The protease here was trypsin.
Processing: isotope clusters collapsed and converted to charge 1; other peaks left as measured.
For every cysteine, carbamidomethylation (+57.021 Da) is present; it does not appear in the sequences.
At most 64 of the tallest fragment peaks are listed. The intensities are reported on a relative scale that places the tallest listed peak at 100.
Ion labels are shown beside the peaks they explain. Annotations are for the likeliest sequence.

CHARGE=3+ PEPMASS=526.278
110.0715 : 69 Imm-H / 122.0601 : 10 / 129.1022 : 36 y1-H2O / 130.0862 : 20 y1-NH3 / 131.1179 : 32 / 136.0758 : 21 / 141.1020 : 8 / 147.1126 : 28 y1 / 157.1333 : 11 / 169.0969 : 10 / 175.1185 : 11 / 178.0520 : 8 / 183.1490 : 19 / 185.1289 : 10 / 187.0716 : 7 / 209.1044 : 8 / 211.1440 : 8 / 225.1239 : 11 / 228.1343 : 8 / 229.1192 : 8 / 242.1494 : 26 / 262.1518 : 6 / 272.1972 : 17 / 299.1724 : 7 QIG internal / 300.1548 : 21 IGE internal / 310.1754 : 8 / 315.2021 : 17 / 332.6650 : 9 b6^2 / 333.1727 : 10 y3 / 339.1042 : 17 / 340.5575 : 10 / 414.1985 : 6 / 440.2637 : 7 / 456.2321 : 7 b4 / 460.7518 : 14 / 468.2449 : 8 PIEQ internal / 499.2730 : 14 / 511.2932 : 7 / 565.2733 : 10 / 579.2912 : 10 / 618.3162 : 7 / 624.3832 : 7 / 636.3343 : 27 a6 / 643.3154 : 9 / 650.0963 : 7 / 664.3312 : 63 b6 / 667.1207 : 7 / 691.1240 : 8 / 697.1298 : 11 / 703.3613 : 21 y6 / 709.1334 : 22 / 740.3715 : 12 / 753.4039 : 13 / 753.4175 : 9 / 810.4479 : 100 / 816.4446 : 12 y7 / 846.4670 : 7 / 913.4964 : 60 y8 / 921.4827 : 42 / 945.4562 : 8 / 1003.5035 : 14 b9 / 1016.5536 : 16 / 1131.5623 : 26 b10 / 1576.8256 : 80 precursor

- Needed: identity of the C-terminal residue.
  Lysine (K)

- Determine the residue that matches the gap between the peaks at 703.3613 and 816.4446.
  Between the peaks lies a gap of 113.0833, matching leucine or isoleucine (L/I), for which the residue mass is 113.0841.

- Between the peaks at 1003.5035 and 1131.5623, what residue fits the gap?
  Gap 128.0588: glutamine (Q), residue mass 128.0586.

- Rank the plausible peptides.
  1. RNNAAHPIEQIGEK [0.99]

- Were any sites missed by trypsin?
  Yes, 1; the enzyme did not cut after R1.